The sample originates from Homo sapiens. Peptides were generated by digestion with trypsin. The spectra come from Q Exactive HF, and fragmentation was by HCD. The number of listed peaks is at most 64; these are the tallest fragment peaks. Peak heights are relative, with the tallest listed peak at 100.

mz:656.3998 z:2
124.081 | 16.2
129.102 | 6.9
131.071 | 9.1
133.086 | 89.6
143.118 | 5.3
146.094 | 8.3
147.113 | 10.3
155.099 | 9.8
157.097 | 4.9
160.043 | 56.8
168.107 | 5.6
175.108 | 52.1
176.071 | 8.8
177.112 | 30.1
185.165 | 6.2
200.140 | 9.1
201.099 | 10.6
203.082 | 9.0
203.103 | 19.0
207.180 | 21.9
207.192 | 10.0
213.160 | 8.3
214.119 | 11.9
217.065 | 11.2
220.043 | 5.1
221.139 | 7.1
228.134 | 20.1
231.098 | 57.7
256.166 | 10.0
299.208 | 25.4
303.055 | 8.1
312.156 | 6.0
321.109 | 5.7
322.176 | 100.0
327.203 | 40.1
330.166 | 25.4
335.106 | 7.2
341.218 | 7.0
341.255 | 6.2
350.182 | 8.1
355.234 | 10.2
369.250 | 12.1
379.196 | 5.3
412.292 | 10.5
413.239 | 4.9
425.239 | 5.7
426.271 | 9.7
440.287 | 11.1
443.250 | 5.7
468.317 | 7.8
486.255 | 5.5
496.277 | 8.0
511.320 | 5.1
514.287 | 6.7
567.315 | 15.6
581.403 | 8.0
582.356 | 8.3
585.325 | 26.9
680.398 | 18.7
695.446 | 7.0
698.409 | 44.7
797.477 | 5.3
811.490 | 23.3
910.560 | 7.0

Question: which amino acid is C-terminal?
Residue: glycine (G).

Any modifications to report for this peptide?
No, there is none to report.

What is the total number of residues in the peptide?
Residues: 14.

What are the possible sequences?
TEVLAALIVGGIVG [0.99]

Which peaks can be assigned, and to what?
157.10 y2-H2O+, 175.11 y2+, 203.10 a2+, 214.12 internal VGG, 228.13 internal GGI, 231.10 b2+, 256.17 internal LAA, 312.16 b3-H2O+, 327.20 y4-H2O+, 330.17 b3+, 355.23 internal VLAA, 369.25 internal LAAL, 413.24 internal EVLA, 425.24 b4-H2O+, 443.25 b4+, 496.28 b5-H2O+, 514.29 b5+, 567.32 b6-H2O+, 585.33 b6+, 680.40 b7-H2O+, 698.41 b7+, 811.49 b8+, 910.56 b9+

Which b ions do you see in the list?
b2, b3, b4, b5, b6, b7, b8 and b9.

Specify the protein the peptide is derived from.
Syndecan-4 (SDC4, P31431), residues 144 to 157.

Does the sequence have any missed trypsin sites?
None.